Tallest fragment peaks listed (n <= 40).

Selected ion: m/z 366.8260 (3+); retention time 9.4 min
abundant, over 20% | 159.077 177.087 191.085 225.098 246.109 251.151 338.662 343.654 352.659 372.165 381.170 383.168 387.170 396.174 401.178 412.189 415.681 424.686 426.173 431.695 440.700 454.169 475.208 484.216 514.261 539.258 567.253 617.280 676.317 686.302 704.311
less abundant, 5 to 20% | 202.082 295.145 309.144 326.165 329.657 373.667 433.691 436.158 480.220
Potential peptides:
  MSGGDHIHSGT | 0.99
Modifications: none; Calculated monoisotopic mass: 1097.4560 Da; Error: +0.1 ppm; Backbone bonds with an ion: 7 of 10; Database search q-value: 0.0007; Specificity: one end was not made by the enzyme
Peaks accounted for: 159.08: y2-H2O; 177.09: y2; 191.09: a2; 202.08: internal-SGG; 246.11: y3-H2O; 326.17: y6^2; 383.17: y4-H2O; 401.18: y4; 412.19: y8^2; 431.70: y9-H2O^2; 440.70: y9^2; 475.21: y10-H2O^2; 484.22: y10^2; 514.26: y5

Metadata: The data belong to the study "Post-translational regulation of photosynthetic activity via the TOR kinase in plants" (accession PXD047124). Source organism: Nicotiana benthamiana. Sample conditions: material: leaf; treatment: AZD-8055 (TOR inhibitor); dose: 10 µM. Digested with trypsin. Spectra were recorded on Q Exactive using HCD fragmentation.